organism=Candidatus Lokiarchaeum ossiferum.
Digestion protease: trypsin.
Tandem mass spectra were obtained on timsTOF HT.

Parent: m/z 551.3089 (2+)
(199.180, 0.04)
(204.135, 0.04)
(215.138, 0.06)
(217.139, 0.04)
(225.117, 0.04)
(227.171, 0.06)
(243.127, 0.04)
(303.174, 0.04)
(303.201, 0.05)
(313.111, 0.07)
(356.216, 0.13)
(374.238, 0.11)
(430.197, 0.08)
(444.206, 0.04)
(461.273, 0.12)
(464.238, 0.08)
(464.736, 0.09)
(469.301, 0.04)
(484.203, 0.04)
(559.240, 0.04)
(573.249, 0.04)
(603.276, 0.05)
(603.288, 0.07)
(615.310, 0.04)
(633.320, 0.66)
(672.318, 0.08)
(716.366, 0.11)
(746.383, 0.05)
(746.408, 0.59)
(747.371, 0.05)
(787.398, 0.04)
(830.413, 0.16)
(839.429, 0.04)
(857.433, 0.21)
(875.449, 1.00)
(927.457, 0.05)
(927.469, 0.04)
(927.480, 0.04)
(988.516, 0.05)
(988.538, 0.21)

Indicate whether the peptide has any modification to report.
None to report.

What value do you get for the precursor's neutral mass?
First m/z − 1.00728, then × 2: 1100.603 Da.

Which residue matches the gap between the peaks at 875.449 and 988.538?
A gap of 113.089 fits leucine or isoleucine (L/I), residue mass 113.084.

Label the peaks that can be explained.
m/z 204.135: y2 +GK
m/z 303.201: y3 +V
m/z 374.238: y4 +A
m/z 461.273: y5 +S
m/z 633.320: y7 +GD
m/z 746.408: y8 +I
m/z 875.449: y9 +E
m/z 988.538: y10 +I
m/z 227.171: b2 +II
m/z 356.216: b3 +E
m/z 469.301: b4 +I
m/z 615.310: y7-H2O
m/z 857.433: y9-H2O
m/z 199.180: a2

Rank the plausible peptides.
1. IIEIGDSAVGK (99%)